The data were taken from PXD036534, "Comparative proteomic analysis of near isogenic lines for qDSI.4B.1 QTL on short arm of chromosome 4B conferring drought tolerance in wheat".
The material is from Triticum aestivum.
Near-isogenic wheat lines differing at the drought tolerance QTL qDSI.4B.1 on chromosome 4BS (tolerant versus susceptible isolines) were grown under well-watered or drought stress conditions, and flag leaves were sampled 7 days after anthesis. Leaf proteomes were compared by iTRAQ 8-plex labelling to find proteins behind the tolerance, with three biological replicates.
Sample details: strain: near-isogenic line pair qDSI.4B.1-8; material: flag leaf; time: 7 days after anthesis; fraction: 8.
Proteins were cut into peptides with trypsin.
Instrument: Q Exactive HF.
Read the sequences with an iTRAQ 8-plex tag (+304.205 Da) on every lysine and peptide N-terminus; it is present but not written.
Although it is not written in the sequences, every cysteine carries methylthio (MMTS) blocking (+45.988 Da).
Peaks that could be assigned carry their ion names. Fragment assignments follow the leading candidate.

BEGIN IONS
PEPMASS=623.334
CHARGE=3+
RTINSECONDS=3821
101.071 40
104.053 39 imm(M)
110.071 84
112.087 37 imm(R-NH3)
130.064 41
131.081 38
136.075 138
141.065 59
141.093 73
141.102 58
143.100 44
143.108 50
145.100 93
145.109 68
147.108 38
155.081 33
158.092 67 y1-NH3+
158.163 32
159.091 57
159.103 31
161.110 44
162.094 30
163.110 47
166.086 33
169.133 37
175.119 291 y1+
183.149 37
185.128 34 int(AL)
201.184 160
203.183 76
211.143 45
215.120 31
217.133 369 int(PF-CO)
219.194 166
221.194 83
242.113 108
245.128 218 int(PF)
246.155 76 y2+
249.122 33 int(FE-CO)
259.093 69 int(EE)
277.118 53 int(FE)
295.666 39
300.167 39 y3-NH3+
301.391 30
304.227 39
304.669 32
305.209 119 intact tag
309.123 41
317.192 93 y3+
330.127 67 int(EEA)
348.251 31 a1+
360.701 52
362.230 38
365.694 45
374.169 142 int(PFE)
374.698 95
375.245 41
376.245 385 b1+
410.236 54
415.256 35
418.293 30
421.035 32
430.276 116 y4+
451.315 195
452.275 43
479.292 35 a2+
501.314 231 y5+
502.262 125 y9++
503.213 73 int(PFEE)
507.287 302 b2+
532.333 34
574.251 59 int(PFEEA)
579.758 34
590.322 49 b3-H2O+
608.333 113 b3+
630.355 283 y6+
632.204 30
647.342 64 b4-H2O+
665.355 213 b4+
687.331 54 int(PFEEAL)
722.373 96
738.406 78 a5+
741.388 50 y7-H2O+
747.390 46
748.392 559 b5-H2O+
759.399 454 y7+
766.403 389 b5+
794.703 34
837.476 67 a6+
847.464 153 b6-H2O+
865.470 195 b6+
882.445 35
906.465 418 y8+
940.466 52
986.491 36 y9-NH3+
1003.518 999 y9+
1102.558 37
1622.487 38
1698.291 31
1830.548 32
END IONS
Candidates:
#1 AMTGTVPFEEALAAR - 0.99
Formula: C75[13C]7H134N21[15N]O25S
Theoretical neutral mass: 1866.9816 Da
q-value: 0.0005
Precursor neutral mass: 1866.980 Da